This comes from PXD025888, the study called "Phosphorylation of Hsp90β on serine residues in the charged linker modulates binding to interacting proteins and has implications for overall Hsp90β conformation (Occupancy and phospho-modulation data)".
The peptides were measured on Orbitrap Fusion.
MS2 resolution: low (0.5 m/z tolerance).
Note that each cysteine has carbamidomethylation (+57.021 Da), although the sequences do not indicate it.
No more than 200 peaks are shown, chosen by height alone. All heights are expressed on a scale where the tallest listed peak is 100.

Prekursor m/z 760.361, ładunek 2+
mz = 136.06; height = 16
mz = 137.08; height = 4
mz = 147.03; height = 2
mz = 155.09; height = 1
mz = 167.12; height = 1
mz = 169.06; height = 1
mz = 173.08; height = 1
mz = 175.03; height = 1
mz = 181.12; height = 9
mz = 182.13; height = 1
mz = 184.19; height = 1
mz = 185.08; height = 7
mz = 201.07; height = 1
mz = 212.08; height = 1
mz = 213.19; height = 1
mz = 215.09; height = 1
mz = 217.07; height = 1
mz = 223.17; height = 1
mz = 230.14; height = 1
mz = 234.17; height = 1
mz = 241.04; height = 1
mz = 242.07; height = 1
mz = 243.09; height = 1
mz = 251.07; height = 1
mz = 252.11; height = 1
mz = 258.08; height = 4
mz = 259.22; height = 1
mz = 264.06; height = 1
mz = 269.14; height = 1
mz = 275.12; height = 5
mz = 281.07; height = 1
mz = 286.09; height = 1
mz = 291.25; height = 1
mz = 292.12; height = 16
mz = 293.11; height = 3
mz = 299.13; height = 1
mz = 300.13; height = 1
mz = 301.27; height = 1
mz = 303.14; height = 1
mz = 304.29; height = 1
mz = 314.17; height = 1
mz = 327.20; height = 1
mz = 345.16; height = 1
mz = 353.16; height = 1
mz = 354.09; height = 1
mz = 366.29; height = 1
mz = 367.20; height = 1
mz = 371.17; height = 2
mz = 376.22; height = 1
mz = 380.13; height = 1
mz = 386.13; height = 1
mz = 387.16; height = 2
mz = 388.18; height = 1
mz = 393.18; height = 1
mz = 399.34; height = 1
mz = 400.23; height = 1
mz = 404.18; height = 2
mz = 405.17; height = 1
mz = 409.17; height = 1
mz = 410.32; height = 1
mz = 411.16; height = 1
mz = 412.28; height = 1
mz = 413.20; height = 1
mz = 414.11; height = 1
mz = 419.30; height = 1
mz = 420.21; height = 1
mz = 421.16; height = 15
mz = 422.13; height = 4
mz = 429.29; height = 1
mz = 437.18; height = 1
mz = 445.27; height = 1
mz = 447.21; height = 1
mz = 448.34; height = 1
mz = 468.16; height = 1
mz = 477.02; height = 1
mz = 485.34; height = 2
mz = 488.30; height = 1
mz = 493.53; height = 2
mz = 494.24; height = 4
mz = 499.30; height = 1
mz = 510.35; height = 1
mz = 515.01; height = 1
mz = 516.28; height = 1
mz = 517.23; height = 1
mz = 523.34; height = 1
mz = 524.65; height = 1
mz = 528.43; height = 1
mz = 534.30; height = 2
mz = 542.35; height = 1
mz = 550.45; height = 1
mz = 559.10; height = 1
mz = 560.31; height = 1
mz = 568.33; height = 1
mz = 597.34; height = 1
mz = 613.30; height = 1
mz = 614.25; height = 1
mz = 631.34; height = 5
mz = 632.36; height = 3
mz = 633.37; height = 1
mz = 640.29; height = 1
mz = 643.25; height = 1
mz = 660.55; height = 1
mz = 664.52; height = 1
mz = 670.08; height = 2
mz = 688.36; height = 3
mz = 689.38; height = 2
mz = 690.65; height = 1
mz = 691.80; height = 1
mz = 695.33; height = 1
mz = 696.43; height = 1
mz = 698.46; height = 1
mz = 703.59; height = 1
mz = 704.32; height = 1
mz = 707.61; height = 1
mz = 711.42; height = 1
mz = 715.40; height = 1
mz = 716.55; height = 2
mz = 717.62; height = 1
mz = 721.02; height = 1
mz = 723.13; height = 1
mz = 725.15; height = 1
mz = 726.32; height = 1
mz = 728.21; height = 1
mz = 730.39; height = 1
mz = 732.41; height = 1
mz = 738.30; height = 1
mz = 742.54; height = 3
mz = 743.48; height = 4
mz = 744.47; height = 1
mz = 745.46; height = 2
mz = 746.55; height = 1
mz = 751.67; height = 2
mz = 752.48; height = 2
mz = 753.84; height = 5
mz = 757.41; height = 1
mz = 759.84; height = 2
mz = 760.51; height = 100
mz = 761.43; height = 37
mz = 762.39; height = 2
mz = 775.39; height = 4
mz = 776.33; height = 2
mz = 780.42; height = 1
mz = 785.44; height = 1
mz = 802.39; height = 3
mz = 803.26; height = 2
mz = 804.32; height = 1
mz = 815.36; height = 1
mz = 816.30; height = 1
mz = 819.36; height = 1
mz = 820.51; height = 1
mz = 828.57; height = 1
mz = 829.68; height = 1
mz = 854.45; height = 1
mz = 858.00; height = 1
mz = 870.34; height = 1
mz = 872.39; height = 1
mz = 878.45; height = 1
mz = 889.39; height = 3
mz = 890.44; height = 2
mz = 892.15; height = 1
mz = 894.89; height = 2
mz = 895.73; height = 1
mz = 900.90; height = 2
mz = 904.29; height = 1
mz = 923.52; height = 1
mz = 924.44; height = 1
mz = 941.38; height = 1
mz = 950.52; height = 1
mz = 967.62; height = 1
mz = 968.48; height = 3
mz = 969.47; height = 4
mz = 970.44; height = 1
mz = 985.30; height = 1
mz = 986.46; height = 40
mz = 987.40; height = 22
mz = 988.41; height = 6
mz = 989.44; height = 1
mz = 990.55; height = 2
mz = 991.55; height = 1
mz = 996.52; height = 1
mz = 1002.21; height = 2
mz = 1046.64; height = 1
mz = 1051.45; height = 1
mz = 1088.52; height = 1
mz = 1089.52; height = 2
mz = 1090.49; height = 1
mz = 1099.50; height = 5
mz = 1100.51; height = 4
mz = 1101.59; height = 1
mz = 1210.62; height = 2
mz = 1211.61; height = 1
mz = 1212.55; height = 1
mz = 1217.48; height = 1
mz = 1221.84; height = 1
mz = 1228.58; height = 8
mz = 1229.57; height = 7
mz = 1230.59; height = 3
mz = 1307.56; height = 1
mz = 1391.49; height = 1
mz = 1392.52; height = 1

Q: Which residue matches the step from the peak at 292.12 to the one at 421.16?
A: The peaks are 129.04 apart, matching glutamate (E) with residue mass 129.04.

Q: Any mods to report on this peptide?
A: Yes, it is modified: a heavy SILAC label on R13.

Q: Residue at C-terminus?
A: Arginine, written R.

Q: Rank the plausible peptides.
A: YQELPNSGPPHDR[Label:13C(6)15N(4)]
Match confidence: high

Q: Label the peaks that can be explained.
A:
y9: 986.46
y9 M+1: 987.40
b2: 292.12
b3: 421.16
y11: 1228.58
y1: 185.08
y11 M+1: 1229.57
b2-NH3: 275.12
y10: 1099.50
b3 M+1: 422.13
y10 M+1: 1100.51
y7: 775.39
y9²⁺: 494.24
y6: 688.36
b3-NH3: 404.18
y7 M+1: 776.33
y11-H2O: 1210.62
y6 M+1: 689.38
b7-NH3: 815.36
y11-H2O M+1: 1211.61
a3: 393.18
b7-NH3 M+1: 816.30